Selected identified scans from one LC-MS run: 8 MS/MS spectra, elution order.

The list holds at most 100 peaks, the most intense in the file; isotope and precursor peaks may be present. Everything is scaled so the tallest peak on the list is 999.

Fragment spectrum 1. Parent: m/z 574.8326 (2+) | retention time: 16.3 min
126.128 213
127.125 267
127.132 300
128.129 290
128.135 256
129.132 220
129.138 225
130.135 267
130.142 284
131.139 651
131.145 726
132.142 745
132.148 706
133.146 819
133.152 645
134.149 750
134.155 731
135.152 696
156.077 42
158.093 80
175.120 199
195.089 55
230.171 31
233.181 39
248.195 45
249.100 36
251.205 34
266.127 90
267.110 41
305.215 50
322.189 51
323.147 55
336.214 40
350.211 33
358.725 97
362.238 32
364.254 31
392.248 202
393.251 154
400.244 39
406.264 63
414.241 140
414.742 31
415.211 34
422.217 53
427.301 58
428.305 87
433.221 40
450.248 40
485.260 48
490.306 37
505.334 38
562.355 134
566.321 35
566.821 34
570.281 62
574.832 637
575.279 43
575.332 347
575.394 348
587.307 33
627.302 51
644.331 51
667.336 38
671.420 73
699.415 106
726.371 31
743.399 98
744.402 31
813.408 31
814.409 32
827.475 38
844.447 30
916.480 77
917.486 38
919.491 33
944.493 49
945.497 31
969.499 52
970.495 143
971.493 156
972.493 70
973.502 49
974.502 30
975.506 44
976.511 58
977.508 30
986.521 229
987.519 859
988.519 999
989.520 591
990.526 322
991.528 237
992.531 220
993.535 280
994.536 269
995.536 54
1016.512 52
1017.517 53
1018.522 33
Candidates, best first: {"(tmtpro)-TVGHQFR": "99%"}
Formula: C45[13C]7H82N14[15N]2O13; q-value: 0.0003
Peak assignments: 175.120 is y1, 322.189 is y2, 450.248 is y3, 587.307 is y4, 644.331 is y5, 743.399 is y6, 406.264 is b1, 505.334 is b2, 562.355 is b3, 699.415 is b4, 350.211 is b4(2+), 827.475 is b5, 414.241 is b5(2+), 158.093 is y1-NH3, 433.221 is y3-NH3, 570.281 is y4-NH3, 627.302 is y5-NH3, 726.371 is y6-NH3, 671.420 is a4, 566.321 is prec-NH3(2+), 574.832 is prec(2+), 323.147 is internal GHQ, 422.217 is internal VGHQ, 305.215 is whole tag, 126.128 is reporter, 127.125 is reporter, 127.132 is reporter, 128.129 is reporter, 128.135 is reporter, 129.132 is reporter, 129.138 is reporter, 130.135 is reporter, 130.142 is reporter, 131.139 is reporter, 131.145 is reporter, 132.142 is reporter, 132.148 is reporter, 133.146 is reporter, 133.152 is reporter, 134.149 is reporter, 134.155 is reporter, 135.152 is reporter, 414.742 is b5(2+) iso1, 566.821 is prec-NH3(2+) iso1, 575.332 is prec(2+) iso1, 744.402 is y6 iso1

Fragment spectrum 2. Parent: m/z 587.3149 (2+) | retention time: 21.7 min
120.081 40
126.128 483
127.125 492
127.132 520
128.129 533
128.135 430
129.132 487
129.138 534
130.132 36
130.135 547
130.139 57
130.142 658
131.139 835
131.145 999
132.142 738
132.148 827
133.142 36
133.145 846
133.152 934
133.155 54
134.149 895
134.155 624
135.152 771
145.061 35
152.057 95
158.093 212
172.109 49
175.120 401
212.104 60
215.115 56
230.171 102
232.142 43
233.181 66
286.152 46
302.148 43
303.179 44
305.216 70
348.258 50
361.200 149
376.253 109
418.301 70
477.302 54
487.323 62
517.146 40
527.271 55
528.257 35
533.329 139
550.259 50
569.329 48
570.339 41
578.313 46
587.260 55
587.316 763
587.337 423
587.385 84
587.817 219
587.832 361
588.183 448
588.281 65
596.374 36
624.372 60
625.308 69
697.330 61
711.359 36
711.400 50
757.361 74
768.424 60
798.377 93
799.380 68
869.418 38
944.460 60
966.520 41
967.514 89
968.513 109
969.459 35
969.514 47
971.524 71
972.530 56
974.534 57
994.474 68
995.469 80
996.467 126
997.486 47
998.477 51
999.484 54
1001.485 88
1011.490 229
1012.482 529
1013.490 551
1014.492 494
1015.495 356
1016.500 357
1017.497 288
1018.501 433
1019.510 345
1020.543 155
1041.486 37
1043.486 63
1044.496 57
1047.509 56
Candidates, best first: {"(tmtpro)-ATFSGSSGR": "99%"}
Formula: C43[13C]7H81N13[15N]2O17; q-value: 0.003
Peak assignments: 175.120 is y1, 232.142 is y2, 550.259 is y6, 697.330 is y7, 798.377 is y8, 376.253 is b1, 477.302 is b2, 624.372 is b3, 711.400 is b4, 768.424 is b5, 158.093 is y1-NH3, 215.115 is y2-NH3, 302.148 is y3-NH3, 348.258 is a1, 596.374 is a3, 578.313 is prec-H2O(2+), 587.316 is prec(2+), 120.081 is imm. F, 305.216 is whole tag, 126.128 is reporter, 127.125 is reporter, 127.132 is reporter, 128.129 is reporter, 128.135 is reporter, 129.132 is reporter, 129.138 is reporter, 130.132 is reporter, 130.135 is reporter, 130.139 is reporter, 130.142 is reporter, 131.139 is reporter, 131.145 is reporter, 132.142 is reporter, 132.148 is reporter, 133.142 is reporter, 133.145 is reporter, 133.152 is reporter, 133.155 is reporter, 134.149 is reporter, 134.155 is reporter, 135.152 is reporter, 587.817 is prec(2+) iso1, 799.380 is y8 iso1

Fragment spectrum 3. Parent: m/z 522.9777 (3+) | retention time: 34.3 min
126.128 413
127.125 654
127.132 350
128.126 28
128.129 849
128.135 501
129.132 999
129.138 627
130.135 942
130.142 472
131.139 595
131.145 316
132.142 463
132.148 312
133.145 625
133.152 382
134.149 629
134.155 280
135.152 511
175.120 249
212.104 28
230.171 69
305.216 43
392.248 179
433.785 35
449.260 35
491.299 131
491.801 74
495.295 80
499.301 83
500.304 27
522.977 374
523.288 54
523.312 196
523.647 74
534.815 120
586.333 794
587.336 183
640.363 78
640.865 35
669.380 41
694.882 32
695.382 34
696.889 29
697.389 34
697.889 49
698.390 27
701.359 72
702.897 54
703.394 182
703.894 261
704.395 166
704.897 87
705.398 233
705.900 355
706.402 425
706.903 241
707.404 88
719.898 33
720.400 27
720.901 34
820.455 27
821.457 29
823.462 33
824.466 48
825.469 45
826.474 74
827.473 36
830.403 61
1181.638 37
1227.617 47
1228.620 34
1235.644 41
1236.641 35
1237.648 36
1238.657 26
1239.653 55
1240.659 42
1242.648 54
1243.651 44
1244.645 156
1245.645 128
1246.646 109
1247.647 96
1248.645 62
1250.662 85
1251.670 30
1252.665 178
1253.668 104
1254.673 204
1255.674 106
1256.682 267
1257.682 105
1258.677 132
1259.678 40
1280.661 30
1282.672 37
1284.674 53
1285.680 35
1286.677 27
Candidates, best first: {"(tmtpro)-K(tmtpro)EDSPNLR": "99%"}
Formula: C55[13C]14H117N15[15N]4O21; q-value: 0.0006
Peak assignments: 175.120 is y1, 499.301 is y4, 586.333 is y5, 701.359 is y6, 830.403 is y7, 433.785 is b2(2+), 491.299 is b3(2+), 534.815 is b4(2+), 640.363 is b6(2+), 522.977 is prec(3+), 305.216 is whole tag, 126.128 is reporter, 127.125 is reporter, 127.132 is reporter, 128.126 is reporter, 128.129 is reporter, 128.135 is reporter, 129.132 is reporter, 129.138 is reporter, 130.135 is reporter, 130.142 is reporter, 131.139 is reporter, 131.145 is reporter, 132.142 is reporter, 132.148 is reporter, 133.145 is reporter, 133.152 is reporter, 134.149 is reporter, 134.155 is reporter, 135.152 is reporter, 491.801 is b3(2+) iso1, 500.304 is y4 iso1, 523.312 is prec(3+) iso1, 523.647 is prec(3+) iso2, 587.336 is y5 iso1, 640.865 is b6(2+) iso1

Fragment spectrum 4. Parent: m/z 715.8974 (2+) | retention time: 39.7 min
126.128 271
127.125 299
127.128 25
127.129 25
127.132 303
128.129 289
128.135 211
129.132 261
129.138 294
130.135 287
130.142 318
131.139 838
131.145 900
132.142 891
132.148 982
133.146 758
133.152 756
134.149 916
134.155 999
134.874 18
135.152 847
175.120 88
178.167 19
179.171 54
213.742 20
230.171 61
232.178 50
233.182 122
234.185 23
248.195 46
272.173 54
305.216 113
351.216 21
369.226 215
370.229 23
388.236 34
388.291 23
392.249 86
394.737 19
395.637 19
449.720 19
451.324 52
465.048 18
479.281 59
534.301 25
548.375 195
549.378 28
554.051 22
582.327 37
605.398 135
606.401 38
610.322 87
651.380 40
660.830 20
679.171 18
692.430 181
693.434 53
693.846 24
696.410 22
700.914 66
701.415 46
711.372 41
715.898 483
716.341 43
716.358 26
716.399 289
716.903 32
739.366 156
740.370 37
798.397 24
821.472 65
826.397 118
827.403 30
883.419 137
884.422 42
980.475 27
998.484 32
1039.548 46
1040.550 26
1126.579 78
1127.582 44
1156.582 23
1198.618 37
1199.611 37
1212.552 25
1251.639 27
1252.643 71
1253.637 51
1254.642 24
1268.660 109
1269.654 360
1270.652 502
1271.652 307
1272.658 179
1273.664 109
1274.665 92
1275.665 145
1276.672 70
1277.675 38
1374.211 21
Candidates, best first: {"(tmtpro)-SSMESGPK(tmtpro)": "99%"}
Formula: C48[13C]14H105N11[15N]4O20S; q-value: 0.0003
Peak assignments: 451.324 is y1, 548.375 is y2, 605.398 is y3, 692.430 is y4, 821.472 is y5, 1039.548 is y7, 392.249 is b1, 479.281 is b2, 610.322 is b3, 739.366 is b4, 826.397 is b5, 883.419 is b6, 980.475 is b7, 582.327 is a3, 711.372 is a4, 798.397 is a5, 715.898 is prec(2+), 305.216 is whole tag, 126.128 is reporter, 127.125 is reporter, 127.128 is reporter, 127.129 is reporter, 127.132 is reporter, 128.129 is reporter, 128.135 is reporter, 129.132 is reporter, 129.138 is reporter, 130.135 is reporter, 130.142 is reporter, 131.139 is reporter, 131.145 is reporter, 132.142 is reporter, 132.148 is reporter, 133.146 is reporter, 133.152 is reporter, 134.149 is reporter, 134.155 is reporter, 135.152 is reporter, 549.378 is y2 iso1, 606.401 is y3 iso1, 693.434 is y4 iso1, 716.399 is prec(2+) iso1, 716.903 is prec(2+) iso2, 740.370 is b4 iso1, 827.403 is b5 iso1, 884.422 is b6 iso1, 1040.550 is y7 iso1

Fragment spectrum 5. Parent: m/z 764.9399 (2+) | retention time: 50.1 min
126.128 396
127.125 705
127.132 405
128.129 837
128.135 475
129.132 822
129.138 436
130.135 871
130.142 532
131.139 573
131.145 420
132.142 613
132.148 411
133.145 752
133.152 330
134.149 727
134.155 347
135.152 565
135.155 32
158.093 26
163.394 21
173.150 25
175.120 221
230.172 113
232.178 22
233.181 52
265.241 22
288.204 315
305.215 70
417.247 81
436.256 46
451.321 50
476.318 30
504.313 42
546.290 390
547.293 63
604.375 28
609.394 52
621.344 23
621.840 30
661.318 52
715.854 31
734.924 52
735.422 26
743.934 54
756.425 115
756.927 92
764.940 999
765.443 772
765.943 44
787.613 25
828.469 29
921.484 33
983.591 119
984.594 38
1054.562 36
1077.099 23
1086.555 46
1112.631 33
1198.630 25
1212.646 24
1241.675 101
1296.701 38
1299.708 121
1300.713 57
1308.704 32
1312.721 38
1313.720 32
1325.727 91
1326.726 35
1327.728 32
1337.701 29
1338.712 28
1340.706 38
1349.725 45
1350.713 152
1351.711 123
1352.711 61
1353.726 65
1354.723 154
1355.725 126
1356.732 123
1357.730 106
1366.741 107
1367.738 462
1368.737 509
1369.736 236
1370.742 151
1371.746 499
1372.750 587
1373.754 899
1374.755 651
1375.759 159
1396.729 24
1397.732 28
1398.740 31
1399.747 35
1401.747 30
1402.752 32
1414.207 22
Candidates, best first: {"(tmtpro)-MK(tmtpro)DEELR": "98%"}
Formula: C53[13C]14H115N13[15N]4O20S; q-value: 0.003
Peak assignments: 175.120 is y1, 288.204 is y2, 417.247 is y3, 546.290 is y4, 661.318 is y5, 436.256 is b1, 983.591 is b3, 1112.631 is b4, 1241.675 is b5, 621.344 is b5(2+), 158.093 is y1-NH3, 756.425 is prec-NH3(2+), 764.940 is prec(2+), 305.215 is whole tag, 126.128 is reporter, 127.125 is reporter, 127.132 is reporter, 128.129 is reporter, 128.135 is reporter, 129.132 is reporter, 129.138 is reporter, 130.135 is reporter, 130.142 is reporter, 131.139 is reporter, 131.145 is reporter, 132.142 is reporter, 132.148 is reporter, 133.145 is reporter, 133.152 is reporter, 134.149 is reporter, 134.155 is reporter, 135.152 is reporter, 135.155 is reporter, 547.293 is y4 iso1, 756.927 is prec-NH3(2+) iso1, 765.443 is prec(2+) iso1, 765.943 is prec(2+) iso2, 984.594 is b3 iso1

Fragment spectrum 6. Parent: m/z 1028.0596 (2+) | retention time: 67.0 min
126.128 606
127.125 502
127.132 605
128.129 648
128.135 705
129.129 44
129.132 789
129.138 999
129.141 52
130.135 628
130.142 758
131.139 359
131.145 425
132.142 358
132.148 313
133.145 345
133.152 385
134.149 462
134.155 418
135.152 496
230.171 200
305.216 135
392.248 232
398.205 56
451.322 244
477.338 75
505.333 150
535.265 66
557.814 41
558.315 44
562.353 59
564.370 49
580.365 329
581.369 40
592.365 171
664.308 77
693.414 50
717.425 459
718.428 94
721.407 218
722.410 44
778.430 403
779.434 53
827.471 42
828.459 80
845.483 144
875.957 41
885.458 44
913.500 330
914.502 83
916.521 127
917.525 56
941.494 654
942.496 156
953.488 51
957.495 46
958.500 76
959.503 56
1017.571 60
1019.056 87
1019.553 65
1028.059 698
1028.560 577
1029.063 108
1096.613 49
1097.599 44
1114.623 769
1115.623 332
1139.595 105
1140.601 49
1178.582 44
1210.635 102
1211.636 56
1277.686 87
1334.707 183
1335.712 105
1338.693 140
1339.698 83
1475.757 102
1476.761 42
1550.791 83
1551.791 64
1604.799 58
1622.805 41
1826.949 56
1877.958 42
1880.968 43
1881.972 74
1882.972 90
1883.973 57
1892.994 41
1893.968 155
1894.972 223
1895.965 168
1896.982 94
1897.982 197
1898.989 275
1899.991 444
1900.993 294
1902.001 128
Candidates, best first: {"(tmtpro)-SLSEGYPTAQHEK(tmtpro)": "99%"}
Formula: C78[13C]14H145N19[15N]4O29; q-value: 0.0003
Peak assignments: 451.322 is y1, 580.365 is y2, 717.425 is y3, 845.483 is y4, 916.521 is y5, 1017.571 is y6, 1114.623 is y7, 557.814 is y7(2+), 1277.686 is y8, 1334.707 is y9, 1550.791 is y11, 392.248 is b1, 505.333 is b2, 592.365 is b3, 721.407 is b4, 778.430 is b5, 941.494 is b6, 1139.595 is b8, 1210.635 is b9, 1338.693 is b10, 1475.757 is b11, 1604.799 is b12, 562.353 is y2-H2O, 827.471 is y4-H2O, 828.459 is y4-NH3, 1096.613 is y7-H2O, 1097.599 is y7-NH3, 477.338 is a2, 564.370 is a3, 693.414 is a4, 913.500 is a6, 1019.056 is prec-H2O(2+), 1028.059 is prec(2+), 398.205 is internal PTAQ, 535.265 is internal PTAQH, 664.308 is internal PTAQHE, 305.216 is whole tag, 126.128 is reporter, 127.125 is reporter, 127.132 is reporter, 128.129 is reporter, 128.135 is reporter, 129.129 is reporter, 129.132 is reporter, 129.138 is reporter, 129.141 is reporter, 130.135 is reporter, 130.142 is reporter, 131.139 is reporter, 131.145 is reporter, 132.142 is reporter, 132.148 is reporter, 133.145 is reporter, 133.152 is reporter, 134.149 is reporter, 134.155 is reporter, 135.152 is reporter, 558.315 is y7(2+) iso1, 581.369 is y2 iso1, 718.428 is y3 iso1, 722.410 is b4 iso1, 779.434 is b5 iso1, 914.502 is a6 iso1, 917.525 is y5 iso1, 942.496 is b6 iso1, 1019.553 is prec-H2O(2+) iso1, 1028.560 is prec(2+) iso1, 1029.063 is prec(2+) iso2, 1115.623 is y7 iso1, 1140.601 is b8 iso1, 1211.636 is b9 iso1, 1335.712 is y9 iso1, 1339.698 is b10 iso1, 1476.761 is b11 iso1, 1551.791 is y11 iso1

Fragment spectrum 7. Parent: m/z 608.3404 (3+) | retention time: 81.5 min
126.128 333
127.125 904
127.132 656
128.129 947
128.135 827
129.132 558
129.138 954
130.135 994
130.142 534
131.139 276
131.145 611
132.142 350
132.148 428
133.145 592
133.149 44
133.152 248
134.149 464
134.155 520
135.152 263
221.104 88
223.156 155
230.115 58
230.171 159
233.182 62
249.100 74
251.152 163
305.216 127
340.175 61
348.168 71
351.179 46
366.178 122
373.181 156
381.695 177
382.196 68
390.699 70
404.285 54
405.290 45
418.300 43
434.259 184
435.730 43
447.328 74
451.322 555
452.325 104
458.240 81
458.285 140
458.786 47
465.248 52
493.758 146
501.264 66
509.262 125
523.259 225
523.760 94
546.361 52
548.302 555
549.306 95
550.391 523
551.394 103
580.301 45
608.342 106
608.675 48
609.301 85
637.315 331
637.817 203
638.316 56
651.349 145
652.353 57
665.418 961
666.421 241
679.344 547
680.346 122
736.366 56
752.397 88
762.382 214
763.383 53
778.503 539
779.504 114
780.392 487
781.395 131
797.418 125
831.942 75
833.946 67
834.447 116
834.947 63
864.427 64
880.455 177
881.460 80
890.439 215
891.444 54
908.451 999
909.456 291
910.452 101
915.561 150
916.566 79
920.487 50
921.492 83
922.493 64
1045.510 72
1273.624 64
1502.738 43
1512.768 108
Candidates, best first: {"(tmtpro)-ENMTQHLDVK(tmtpro)": "99%"}
Formula: C66[13C]14H133N17[15N]4O24S; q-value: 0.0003
Peak assignments: 451.322 is y1, 550.391 is y2, 665.418 is y3, 778.503 is y4, 915.561 is y5, 458.285 is y5(2+), 434.259 is b1, 548.302 is b2, 679.344 is b3, 780.392 is b4, 908.451 is b5, 1045.510 is b6, 523.259 is b6(2+), 1273.624 is b8, 637.315 is b8(2+), 762.382 is b4-H2O, 890.439 is b5-H2O, 651.349 is a3, 752.397 is a4, 880.455 is a5, 608.342 is prec(3+), 223.156 is internal HL-CO, 230.115 is internal TQ, 251.152 is internal HL, 366.178 is internal HLD, 465.248 is internal HLDV, 305.216 is whole tag, 126.128 is reporter, 127.125 is reporter, 127.132 is reporter, 128.129 is reporter, 128.135 is reporter, 129.132 is reporter, 129.138 is reporter, 130.135 is reporter, 130.142 is reporter, 131.139 is reporter, 131.145 is reporter, 132.142 is reporter, 132.148 is reporter, 133.145 is reporter, 133.149 is reporter, 133.152 is reporter, 134.149 is reporter, 134.155 is reporter, 135.152 is reporter, 452.325 is y1 iso1, 458.786 is y5(2+) iso1, 523.760 is b6(2+) iso1, 549.306 is b2 iso1, 551.394 is y2 iso1, 608.675 is prec(3+) iso1, 637.817 is b8(2+) iso1, 638.316 is b8(2+) iso2, 652.353 is a3 iso1, 666.421 is y3 iso1, 680.346 is b3 iso1, 763.383 is b4-H2O iso1, 779.504 is y4 iso1, 781.395 is b4 iso1, 881.460 is a5 iso1, 891.444 is b5-H2O iso1, 909.456 is b5 iso1, 910.452 is b5 iso2, 916.566 is y5 iso1

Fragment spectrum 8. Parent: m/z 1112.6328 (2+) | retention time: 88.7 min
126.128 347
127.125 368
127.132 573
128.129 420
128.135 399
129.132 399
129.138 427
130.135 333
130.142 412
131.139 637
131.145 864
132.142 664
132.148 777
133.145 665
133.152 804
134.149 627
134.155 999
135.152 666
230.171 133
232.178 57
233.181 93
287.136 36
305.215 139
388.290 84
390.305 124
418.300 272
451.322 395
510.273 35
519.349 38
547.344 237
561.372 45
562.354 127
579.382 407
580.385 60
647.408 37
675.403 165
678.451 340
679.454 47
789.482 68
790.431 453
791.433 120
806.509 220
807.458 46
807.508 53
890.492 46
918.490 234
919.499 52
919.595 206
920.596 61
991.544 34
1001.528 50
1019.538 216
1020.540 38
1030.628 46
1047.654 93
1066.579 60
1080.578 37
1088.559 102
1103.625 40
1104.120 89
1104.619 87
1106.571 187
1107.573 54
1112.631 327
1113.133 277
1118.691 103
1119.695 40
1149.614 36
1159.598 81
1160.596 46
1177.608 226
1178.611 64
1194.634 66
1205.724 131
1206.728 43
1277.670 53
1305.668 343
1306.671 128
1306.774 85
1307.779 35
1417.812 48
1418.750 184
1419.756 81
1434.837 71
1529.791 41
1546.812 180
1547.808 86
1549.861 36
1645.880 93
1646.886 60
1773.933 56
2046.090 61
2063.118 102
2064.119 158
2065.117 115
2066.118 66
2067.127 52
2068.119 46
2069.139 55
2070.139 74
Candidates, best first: {"(tmtpro)-LEQDQTSAQLQVQK(tmtpro)": "99%"}
Formula: C83[13C]14H164N22[15N]4O32; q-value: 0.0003
Peak assignments: 451.322 is y1, 579.382 is y2, 678.451 is y3, 806.509 is y4, 919.595 is y5, 1047.654 is y6, 1118.691 is y7, 1205.724 is y8, 1306.774 is y9, 1434.837 is y10, 1549.861 is y11, 418.300 is b1, 547.344 is b2, 675.403 is b3, 790.431 is b4, 918.490 is b5, 1019.538 is b6, 1106.571 is b7, 1177.608 is b8, 1305.668 is b9, 1418.750 is b10, 1546.812 is b11, 1645.880 is b12, 1773.933 is b13, 561.372 is y2-H2O, 562.354 is y2-NH3, 789.482 is y4-NH3, 1030.628 is y6-NH3, 1417.812 is y10-NH3, 1001.528 is b6-H2O, 1088.559 is b7-H2O, 1159.598 is b8-H2O, 1529.791 is b11-NH3, 390.305 is a1, 519.349 is a2, 647.408 is a3, 890.492 is a5, 991.544 is a6, 1149.614 is a8, 1277.670 is a9, 1103.625 is prec-H2O(2+), 1104.120 is prec-NH3(2+), 1112.631 is prec(2+), 287.136 is internal SAQ, 305.215 is whole tag, 126.128 is reporter, 127.125 is reporter, 127.132 is reporter, 128.129 is reporter, 128.135 is reporter, 129.132 is reporter, 129.138 is reporter, 130.135 is reporter, 130.142 is reporter, 131.139 is reporter, 131.145 is reporter, 132.142 is reporter, 132.148 is reporter, 133.145 is reporter, 133.152 is reporter, 134.149 is reporter, 134.155 is reporter, 135.152 is reporter, 580.385 is y2 iso1, 679.454 is y3 iso1, 791.433 is b4 iso1, 807.508 is y4 iso1, 919.499 is b5 iso1, 920.596 is y5 iso1, 1020.540 is b6 iso1, 1104.619 is prec-NH3(2+) iso1, 1107.573 is b7 iso1, 1113.133 is prec(2+) iso1, 1119.695 is y7 iso1, 1160.596 is b8-H2O iso1, 1178.611 is b8 iso1, 1206.728 is y8 iso1, 1306.671 is b9 iso1, 1307.779 is y9 iso1, 1419.756 is b10 iso1, 1547.808 is b11 iso1, 1646.886 is b12 iso1

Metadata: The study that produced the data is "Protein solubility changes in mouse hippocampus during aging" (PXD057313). The sample was taken from Mus musculus. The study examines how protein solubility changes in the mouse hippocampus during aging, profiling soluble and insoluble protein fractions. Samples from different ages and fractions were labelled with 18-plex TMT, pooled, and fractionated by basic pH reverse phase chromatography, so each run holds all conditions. Sample conditions: run type: fraction series; material: hippocampus; fraction: 40. Protease used: trypsin. Acquisition: HCD on Orbitrap Exploris 480.